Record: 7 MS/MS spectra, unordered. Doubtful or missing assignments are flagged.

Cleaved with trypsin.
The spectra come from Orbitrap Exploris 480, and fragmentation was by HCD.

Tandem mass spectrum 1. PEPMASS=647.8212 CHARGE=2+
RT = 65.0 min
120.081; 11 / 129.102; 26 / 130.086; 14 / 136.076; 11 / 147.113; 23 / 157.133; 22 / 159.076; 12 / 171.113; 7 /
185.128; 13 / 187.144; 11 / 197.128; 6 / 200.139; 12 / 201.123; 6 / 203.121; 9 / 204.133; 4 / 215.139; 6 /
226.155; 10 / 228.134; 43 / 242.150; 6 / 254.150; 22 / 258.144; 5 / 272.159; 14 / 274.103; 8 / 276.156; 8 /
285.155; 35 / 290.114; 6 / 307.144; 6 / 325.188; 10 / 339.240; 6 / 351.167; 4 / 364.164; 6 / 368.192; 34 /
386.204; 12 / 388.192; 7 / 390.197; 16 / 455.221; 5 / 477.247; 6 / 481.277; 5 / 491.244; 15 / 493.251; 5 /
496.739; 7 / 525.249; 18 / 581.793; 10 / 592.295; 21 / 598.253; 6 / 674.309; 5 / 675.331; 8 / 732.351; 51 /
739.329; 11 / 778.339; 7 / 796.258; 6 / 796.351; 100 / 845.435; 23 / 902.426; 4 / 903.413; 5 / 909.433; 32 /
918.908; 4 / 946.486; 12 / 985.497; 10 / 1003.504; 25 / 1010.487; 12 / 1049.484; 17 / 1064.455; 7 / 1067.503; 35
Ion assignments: 129.102 -> y(1)-H2O; 130.086 -> y(1)-NH3; 147.113 -> y(1); 159.076 -> internal-GT; 171.113 -> internal-LG; 187.144 -> internal-TL-CO; 197.128 -> internal-TL-H2O; 200.139 -> a(2); 215.139 -> internal-TL; 228.134 -> b(2); 254.150 -> internal-LGT-H2O; 258.144 -> y(2)-H2O; 272.159 -> internal-LGT; 276.156 -> y(2); 285.155 -> b(3); 368.192 -> b(4)-H2O; 386.204 -> b(4); 390.197 -> y(3); 455.221 -> y(8)++; 481.277 -> b(5)-H2O; 491.244 -> y(4); 496.739 -> y(9)-H2O++; 525.249 -> y(10)-H2O++; 581.793 -> y(11)-H2O++; 592.295 -> y(5); 675.331 -> y(6)-CH4SO; 732.351 -> y(7)-CH4SO; 739.329 -> y(6); 778.339 -> y(7)-H2O; 796.351 -> y(7); 845.435 -> y(8)-CH4SO; 909.433 -> y(8); 946.486 -> y(9)-CH4SO; 1003.504 -> y(10)-CH4SO; 1010.487 -> y(9); 1049.484 -> y(10)-H2O; 1067.503 -> y(10)
Top hit: [Carbamyl]-ALGTLGM[Oxidation]TTNEK
Probability: 0.85
Alternatives: none of these (0.15)
PTMs: carbamylation on the N-terminus and oxidation on M7
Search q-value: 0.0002
Order taken from the database: A1-L2

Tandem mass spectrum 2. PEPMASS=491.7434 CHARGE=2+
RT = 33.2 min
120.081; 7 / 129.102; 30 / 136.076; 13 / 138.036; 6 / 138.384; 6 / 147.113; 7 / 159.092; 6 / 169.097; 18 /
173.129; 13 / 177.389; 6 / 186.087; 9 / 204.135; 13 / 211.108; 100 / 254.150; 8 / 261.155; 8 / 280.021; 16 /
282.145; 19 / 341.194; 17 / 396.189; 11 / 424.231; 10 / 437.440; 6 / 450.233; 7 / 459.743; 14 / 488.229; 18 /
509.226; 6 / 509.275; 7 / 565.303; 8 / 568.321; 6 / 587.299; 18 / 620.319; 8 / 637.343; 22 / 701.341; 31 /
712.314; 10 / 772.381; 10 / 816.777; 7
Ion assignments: 129.102 -> y(1)-H2O; 147.113 -> y(1); 186.087 -> internal-AN; 204.135 -> y(2); 211.108 -> b(2); 254.150 -> a(3); 282.145 -> b(3); 341.194 -> y(3); 396.189 -> b(4); 424.231 -> y(4)-CH4SO; 459.743 -> precursor-CH4SO++; 488.229 -> y(4); 587.299 -> y(5); 637.343 -> y(6)-CH4SO; 701.341 -> y(6); 772.381 -> y(7)
Top hit: LN[Ammonia-loss]ANVM[Oxidation]HGK
Probability: 0.75
Alternatives: none of these (0.25)

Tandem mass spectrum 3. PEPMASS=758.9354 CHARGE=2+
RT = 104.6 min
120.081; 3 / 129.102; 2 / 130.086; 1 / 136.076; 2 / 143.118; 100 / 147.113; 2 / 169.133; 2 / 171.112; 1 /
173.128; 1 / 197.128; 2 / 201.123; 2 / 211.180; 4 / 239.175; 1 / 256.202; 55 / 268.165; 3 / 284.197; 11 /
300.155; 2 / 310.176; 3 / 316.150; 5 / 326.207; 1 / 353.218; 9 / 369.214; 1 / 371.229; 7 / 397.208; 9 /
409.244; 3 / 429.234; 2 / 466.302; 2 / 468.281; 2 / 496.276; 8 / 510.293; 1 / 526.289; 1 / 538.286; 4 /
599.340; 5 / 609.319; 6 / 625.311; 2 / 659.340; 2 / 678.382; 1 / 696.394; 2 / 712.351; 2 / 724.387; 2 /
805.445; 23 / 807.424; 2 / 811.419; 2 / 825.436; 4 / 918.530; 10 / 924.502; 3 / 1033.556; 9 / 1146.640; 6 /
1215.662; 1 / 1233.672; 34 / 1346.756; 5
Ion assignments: 129.102 -> y(1)-H2O; 130.086 -> y(1)-NH3; 136.076 -> immonium Y; 143.118 -> a(1); 147.113 -> y(1); 169.133 -> internal-PV-CO; 171.112 -> b(1); 173.128 -> internal-IS-CO; 197.128 -> internal-PV; 201.123 -> internal-IS; 256.202 -> a(2); 268.165 -> internal-PVA; 284.197 -> b(2); 300.155 -> internal-VAE; 310.176 -> y(2); 316.150 -> internal-SLD; 353.218 -> b(3)-H2O; 371.229 -> b(3); 397.208 -> internal-PVAE; 409.244 -> y(3); 429.234 -> internal-ISLD; 466.302 -> b(4)-H2O; 496.276 -> internal-PVAEV; 538.286 -> y(4); 599.340 -> b(5); 609.319 -> y(5); 659.340 -> internal-PVAEVY; 805.445 -> y(7); 918.530 -> y(8); 1033.556 -> y(9); 1146.640 -> y(10); 1215.662 -> y(11)-H2O; 1233.672 -> y(11); 1346.756 -> y(12)
Top hit: [Carbamidomethyl]-IISLDLPVAEVYK
Probability: 0.85
Alternatives: none of these (0.15)
PTMs: carbamidomethylation on the N-terminus
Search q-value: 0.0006
Order taken from the database: P7-V8

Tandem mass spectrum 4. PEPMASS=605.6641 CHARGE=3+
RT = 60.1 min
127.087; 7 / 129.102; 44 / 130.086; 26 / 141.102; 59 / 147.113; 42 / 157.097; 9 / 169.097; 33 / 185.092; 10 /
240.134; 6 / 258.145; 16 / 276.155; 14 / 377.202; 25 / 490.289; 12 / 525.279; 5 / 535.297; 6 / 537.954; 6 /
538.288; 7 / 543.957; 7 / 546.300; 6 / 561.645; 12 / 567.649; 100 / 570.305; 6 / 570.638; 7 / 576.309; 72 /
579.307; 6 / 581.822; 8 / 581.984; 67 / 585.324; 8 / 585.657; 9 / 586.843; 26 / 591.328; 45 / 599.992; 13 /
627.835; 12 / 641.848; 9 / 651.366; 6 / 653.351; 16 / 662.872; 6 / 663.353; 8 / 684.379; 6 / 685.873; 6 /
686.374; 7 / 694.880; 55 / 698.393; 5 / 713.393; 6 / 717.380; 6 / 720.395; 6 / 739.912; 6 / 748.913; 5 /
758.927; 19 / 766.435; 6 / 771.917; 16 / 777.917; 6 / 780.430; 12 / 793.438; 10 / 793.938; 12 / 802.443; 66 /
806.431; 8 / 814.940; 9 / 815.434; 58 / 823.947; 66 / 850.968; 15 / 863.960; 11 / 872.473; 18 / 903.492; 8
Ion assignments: 129.102 -> y(1)-H2O; 130.086 -> y(1)-NH3; 141.102 -> a(2); 147.113 -> y(1); 157.097 -> internal-PS-CO; 169.097 -> b(2); 185.092 -> internal-PS; 258.145 -> y(2)-H2O; 276.155 -> y(2); 377.202 -> y(3); 490.289 -> y(4); 525.279 -> b(9)++; 581.822 -> b(10)++; 581.984 -> y(14)+++; 586.843 -> y(9)++; 599.992 -> precursor-NH3+++; 651.366 -> y(10)++; 653.351 -> y(5); 663.353 -> b(11)++; 685.873 -> y(11)-H2O++; 686.374 -> y(11)-H2O++ isotope; 694.880 -> y(11)++; 766.435 -> y(6); 771.917 -> y(12)-NH3++; 780.430 -> y(12)++; 814.940 -> y(13)-H2O++; 815.434 -> y(13)-NH3++; 823.947 -> y(13)++; 863.960 -> y(14)-NH3++; 872.473 -> y(14)++; 903.492 -> y(7)
Top hit: APSK[Carbamyl]SELRHLYLTEK
Probability: 0.75
Alternatives: [Carbamyl]-APSKSELRHLYLTEK (0.15)
Too few site-determining ions to place the modification firmly.

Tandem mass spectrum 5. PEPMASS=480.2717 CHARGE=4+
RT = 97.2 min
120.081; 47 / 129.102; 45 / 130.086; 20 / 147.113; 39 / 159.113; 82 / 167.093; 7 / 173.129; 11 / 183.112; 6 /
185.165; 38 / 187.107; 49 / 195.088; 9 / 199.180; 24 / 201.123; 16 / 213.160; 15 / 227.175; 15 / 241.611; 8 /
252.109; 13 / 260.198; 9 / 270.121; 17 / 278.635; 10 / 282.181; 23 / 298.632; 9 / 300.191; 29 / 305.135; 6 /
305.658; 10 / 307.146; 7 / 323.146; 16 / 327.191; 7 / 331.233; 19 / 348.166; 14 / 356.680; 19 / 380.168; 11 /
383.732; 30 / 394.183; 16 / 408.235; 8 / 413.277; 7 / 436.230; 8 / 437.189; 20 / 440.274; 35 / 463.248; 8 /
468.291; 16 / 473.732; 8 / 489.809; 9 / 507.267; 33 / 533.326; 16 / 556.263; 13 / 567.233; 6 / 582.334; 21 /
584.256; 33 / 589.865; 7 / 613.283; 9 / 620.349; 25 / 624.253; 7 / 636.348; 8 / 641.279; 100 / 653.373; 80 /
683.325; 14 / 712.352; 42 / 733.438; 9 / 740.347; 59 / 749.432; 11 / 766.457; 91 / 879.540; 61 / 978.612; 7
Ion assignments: 120.081 -> immonium F; 129.102 -> y(1)-H2O; 130.086 -> y(1)-NH3; 147.113 -> y(1); 159.113 -> internal-SV-CO; 173.129 -> internal-LS-CO; 183.112 -> internal-LS-H2O; 185.165 -> internal-VL-CO; 187.107 -> internal-SV; 199.180 -> internal-IL-CO; 201.123 -> internal-LS; 213.160 -> internal-VL; 227.175 -> internal-IL; 252.109 -> b(2); 260.198 -> y(2); 282.181 -> internal-VLS-H2O; 300.191 -> internal-VLS; 323.146 -> internal-HQG; 327.191 -> y(6)++; 331.233 -> y(3); 380.168 -> b(3); 383.732 -> y(7)++; 394.183 -> internal-ANHA; 413.277 -> internal-LSVI; 436.230 -> internal-LANH; 437.189 -> b(4); 440.274 -> y(8)++; 468.291 -> y(4); 489.809 -> y(9)++; 533.326 -> y(10)++; 556.263 -> a(5); 567.233 -> b(5)-NH3; 582.334 -> y(5); 584.256 -> b(5); 589.865 -> y(11)++; 613.283 -> a(6); 624.253 -> b(6)-NH3; 636.348 -> y(6)-NH3; 641.279 -> b(6); 653.373 -> y(6); 712.352 -> a(7); 740.347 -> b(7); 749.432 -> y(7)-NH3; 766.457 -> y(7); 879.540 -> y(8); 978.612 -> y(9)
Top hit: [Carbamidomethyl]-GHQGFGVLSVILANHAIK
Probability: 0.65
Alternatives: GH[Carbamidomethyl]QGFGVLSVILANHAIK (0.10); none of these (0.25)
Too few site-determining ions to place the modification firmly.

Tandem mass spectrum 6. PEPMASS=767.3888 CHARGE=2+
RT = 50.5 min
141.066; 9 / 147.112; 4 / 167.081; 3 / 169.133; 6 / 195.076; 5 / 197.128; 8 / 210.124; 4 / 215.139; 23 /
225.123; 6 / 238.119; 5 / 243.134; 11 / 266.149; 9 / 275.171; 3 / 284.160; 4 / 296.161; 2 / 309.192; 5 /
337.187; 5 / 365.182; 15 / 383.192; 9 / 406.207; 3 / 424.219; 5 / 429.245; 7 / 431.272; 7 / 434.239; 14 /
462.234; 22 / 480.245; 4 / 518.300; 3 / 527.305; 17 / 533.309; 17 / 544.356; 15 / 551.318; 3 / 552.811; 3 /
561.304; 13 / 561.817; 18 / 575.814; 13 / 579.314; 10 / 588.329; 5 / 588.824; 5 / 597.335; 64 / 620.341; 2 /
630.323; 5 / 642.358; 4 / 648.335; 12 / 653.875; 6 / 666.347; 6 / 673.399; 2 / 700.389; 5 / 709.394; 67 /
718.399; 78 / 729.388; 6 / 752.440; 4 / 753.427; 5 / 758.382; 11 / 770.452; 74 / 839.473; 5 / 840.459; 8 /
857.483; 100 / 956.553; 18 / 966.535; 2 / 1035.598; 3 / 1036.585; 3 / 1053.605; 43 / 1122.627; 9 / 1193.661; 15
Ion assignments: 147.112 -> y(1); 169.133 -> internal-PV-CO; 197.128 -> internal-PV; 215.139 -> a(2); 225.123 -> b(2)-H2O; 243.134 -> b(2); 266.149 -> internal-PVS-H2O; 275.171 -> y(2); 284.160 -> internal-PVS; 296.161 -> b(3)-H2O; 383.192 -> b(4)-H3PO4; 429.245 -> y(7)++; 431.272 -> y(3); 480.245 -> b(5)-H3PO4; 518.300 -> y(9)-H2O++; 527.305 -> y(9)++; 544.356 -> y(4); 561.817 -> y(10)-H3PO4++; 579.314 -> b(6)-H3PO4; 597.335 -> y(11)-H3PO4++; 653.875 -> y(12)-H3PO4++; 666.347 -> b(7)-H3PO4; 673.399 -> y(5); 718.399 -> precursor-H3PO4++; 752.440 -> y(6)-H2O; 753.427 -> y(6)-NH3; 758.382 -> precursor-H2O++; 770.452 -> y(6); 839.473 -> y(7)-H2O; 840.459 -> y(7)-NH3; 857.483 -> y(7); 956.553 -> y(8); 1035.598 -> y(9)-H2O; 1036.585 -> y(9)-NH3; 1053.605 -> y(9); 1122.627 -> y(10)-H3PO4; 1193.661 -> y(11)-H3PO4
Top hit: ELAS[Phospho]PVSPELRQK
Probability: 0.99
Alternatives: none close
PTMs: phosphorylation on S4
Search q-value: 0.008
Order taken from the database: E1-L2, A3-S4

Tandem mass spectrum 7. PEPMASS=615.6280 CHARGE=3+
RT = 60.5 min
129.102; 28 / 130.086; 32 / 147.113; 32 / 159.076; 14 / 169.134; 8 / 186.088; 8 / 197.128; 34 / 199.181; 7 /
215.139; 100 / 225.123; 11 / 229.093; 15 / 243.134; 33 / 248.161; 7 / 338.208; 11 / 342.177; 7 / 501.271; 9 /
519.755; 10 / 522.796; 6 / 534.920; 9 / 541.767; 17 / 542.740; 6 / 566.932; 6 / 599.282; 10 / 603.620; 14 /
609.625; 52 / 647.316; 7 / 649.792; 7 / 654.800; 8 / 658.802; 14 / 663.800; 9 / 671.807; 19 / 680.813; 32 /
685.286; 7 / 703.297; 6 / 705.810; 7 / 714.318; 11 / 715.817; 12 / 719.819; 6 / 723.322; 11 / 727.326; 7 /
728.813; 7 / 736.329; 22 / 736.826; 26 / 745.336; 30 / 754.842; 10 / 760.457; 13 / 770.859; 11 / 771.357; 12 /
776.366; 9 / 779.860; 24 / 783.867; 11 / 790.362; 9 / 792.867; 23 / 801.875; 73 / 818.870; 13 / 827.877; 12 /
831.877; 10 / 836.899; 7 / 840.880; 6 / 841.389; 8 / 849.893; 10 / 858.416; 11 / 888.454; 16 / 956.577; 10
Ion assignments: 129.102 -> y(1)-H2O; 130.086 -> y(1)-NH3; 147.113 -> y(1); 215.139 -> a(2); 225.123 -> b(2)-H2O; 243.134 -> b(2); 248.161 -> y(2); 338.208 -> b(3)-H2O; 501.271 -> y(5)-H2O; 522.796 -> y(9)++; 534.920 -> y(13)+++; 599.282 -> y(10)++; 609.625 -> precursor-H2O+++; 654.800 -> b(10)-H2O++; 663.800 -> b(10)++; 671.807 -> y(11)-H2O++; 680.813 -> y(11)++; 719.819 -> b(11)-NH3++; 736.329 -> y(12)-H2O++; 736.826 -> y(12)-NH3++; 745.336 -> y(12)++; 754.842 -> b(12)-H2O++; 790.362 -> b(13)-H2O++; 792.867 -> y(13)-H2O++; 801.875 -> y(13)++; 840.880 -> b(14)-H2O++; 841.389 -> b(14)-H2O++ isotope; 849.893 -> b(14)++; 858.416 -> y(14)++
Top hit: ELLEYDLQQREAATK + a calcium ion in place of two protons (+37.947 Da) (site open)
Probability: 0.90
Alternatives: none close